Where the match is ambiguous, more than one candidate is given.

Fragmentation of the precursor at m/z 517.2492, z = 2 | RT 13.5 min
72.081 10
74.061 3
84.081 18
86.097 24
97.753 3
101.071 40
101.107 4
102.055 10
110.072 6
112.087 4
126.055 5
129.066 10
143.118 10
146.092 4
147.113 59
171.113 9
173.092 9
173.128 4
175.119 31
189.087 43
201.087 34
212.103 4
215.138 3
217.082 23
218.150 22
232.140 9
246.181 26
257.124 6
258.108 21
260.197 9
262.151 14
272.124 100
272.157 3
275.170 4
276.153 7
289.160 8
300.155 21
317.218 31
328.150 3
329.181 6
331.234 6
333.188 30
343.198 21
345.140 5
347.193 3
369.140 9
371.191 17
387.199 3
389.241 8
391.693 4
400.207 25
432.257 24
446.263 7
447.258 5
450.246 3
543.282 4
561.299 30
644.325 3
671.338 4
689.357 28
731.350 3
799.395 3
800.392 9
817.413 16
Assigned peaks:
| m/z | ion |
|---|---|
| 175.119 | y1 +R |
| 262.151 | y2 +S |
| 333.188 | y3 +A |
| 432.257 | y4 +V |
| 561.299 | y5 +E |
| 689.357 | y6 +Q |
| 817.413 | y7 +Q |
| 217.082 | b2 +SE |
| 345.140 | b3 +Q |
| 800.392 | y7-NH3 |
| 400.207 | y7-H2O++ |
| 189.087 | a2 |
| 300.155 | int(EVA) |
| 72.081 | immonium V |
| 101.071 | immonium Q |
| 102.055 | immonium E |
| 112.087 | immonium R-NH3 |
Peptide: SEQQEVASR [99%]
Elemental formula: C40H68N14O18
Error: +0.2 ppm
Measured neutral mass: 1032.484 Da
Order not shown by the fragments: S1-E2

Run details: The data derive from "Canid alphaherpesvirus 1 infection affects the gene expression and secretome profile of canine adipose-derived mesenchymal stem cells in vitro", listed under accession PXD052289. The analysed material came from Canis lupus familiaris. Conditions of this sample: material: secretome (conditioned medium) of adipose-derived mesenchymal stem cells; medium: DMEM low glucose. Digestion: trypsin. The instrument was Q Exactive Plus.